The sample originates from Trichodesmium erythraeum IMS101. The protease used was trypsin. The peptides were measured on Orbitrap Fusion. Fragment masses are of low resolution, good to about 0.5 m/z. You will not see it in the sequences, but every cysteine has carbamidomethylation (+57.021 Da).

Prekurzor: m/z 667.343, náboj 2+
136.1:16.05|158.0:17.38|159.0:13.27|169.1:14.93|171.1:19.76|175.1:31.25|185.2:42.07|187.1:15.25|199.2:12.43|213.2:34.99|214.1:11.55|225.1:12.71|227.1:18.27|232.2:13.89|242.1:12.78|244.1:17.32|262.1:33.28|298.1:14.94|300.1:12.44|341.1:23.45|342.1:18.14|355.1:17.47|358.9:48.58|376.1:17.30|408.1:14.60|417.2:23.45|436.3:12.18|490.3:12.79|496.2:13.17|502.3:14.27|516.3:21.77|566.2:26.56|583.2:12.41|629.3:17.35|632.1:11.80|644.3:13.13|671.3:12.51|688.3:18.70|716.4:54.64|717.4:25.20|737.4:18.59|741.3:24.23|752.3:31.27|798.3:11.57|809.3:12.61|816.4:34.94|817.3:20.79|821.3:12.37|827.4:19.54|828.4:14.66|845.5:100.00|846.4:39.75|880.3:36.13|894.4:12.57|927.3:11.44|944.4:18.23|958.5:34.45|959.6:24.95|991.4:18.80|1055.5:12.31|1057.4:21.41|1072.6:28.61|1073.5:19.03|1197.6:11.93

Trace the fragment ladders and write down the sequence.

The precursor ion (m/z 667.343, charge 2+) has a neutral mass of 1332.671 Da.

y ladder, read from the C-terminal end, beginning with water plus a proton (19.018):
y1 175.1: +156.1 = R
y3 417.2: +242.1 = tentatively E + L/I, or K/Q + N, order unknown
y4 516.3: +99.1 = V
y5 629.3: +113.0 = L/I
y6 716.4: +87.1 = S
y7 845.5: +129.1 = E
y8 958.5: +113.0 = L/I
y9 1072.6: +114.1 = N
How far from the last y ion to MH+? 261.1 = tentatively C(+57.02) + T, or F + N, or M(+15.99) + N, order unknown

Reading from the N-terminal end, the b series starts at a proton (1.007):
b2 262.1: +261.1 = tentatively C(+57.02) + T, or F + N, or M(+15.99) + N, order unknown
b3 376.1: +114.0 = N

The steps fix [gap 261.1]NLESLV[gap 242.1]R, where a mass stands for residues that they leave open. Read L as L or I.

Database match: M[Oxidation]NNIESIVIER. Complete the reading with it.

M[Oxidation]N accounts for the 261.1 gap (calc. 261.078).
IE accounts for the 242.1 gap (calc. 242.127).
The peptide's calculated mass is 1332.671 Da.

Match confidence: high, 99%
Fragment ions: y1 = 175.1, y3 = 417.2, y4 = 516.3, y5 = 629.3, y6 = 716.4, y6++ = 358.9, y7 = 845.5, y8 = 958.5, y9 = 1072.6, b2 = 262.1, b3 = 376.1, y7-H2O = 827.4, y9-NH3 = 1055.5, b2-H2O = 244.1, b6-NH3 = 688.3, y6 isotope = 717.4, y7 isotope = 846.4, y8 isotope = 959.6, y9 isotope = 1073.5